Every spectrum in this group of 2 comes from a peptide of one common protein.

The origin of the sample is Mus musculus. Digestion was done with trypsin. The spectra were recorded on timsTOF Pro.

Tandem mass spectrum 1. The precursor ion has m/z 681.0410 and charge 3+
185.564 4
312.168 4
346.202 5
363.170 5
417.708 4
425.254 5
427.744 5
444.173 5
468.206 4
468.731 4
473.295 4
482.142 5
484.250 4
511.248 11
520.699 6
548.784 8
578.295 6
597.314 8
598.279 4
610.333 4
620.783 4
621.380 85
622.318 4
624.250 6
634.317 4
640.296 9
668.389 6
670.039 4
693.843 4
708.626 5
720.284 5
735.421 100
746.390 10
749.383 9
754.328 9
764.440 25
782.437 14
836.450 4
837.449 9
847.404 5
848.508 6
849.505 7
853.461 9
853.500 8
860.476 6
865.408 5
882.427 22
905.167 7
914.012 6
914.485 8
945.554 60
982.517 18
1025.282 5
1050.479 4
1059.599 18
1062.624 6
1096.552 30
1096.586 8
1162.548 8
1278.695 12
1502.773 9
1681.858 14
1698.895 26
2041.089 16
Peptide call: TIKPVENAENPLNPVIHR
Posterior probability: 99%
Identified fragments: 425.254 is y3 | 444.173 is int ENAE | 511.248 is int PVENA | 548.784 is b10++ | 597.314 is b11++ | 621.380 is y5 | 668.389 is b6 | 735.421 is y6 | 764.440 is b7-H2O | 782.437 is b7 | 836.450 is b8-NH3 | 848.508 is y7 | 853.461 is b8 | 914.012 is y16++ | 945.554 is y8 | 982.517 is b9 | 1059.599 is y9 | 1096.552 is b10 | 1502.773 is y13 | 1681.858 is y15-NH3 | 1698.895 is y15

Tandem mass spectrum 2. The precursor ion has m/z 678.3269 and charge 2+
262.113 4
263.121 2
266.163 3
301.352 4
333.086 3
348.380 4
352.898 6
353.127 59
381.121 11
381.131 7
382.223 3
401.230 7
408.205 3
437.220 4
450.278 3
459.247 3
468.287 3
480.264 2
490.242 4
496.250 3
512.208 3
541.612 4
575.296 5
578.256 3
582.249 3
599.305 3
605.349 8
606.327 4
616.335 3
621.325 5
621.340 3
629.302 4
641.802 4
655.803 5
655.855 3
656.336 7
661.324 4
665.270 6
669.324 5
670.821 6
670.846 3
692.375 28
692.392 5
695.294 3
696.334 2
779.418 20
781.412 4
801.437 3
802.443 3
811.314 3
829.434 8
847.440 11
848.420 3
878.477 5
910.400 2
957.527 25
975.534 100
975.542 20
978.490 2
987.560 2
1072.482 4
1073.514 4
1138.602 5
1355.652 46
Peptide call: [Carbamidomethyl]-C[Carbamidomethyl]YPVSSHLAHK
Posterior probability: 90%
Identified fragments: 353.127 is a2 | 381.121 is b2 | 450.278 is y4-H2O | 459.247 is int HLAH | 468.287 is y4 | 605.349 is y5 | 669.324 is precursor-H2O++ | 692.392 is y6 | 779.418 is y7 | 878.477 is y8 | 957.527 is y9-H2O | 975.534 is y9 | 1072.482 is b9 | 1138.602 is y10 | 1355.652 is precursor

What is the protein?
Adenylate kinase 9 (Ak9, G3UYQ4).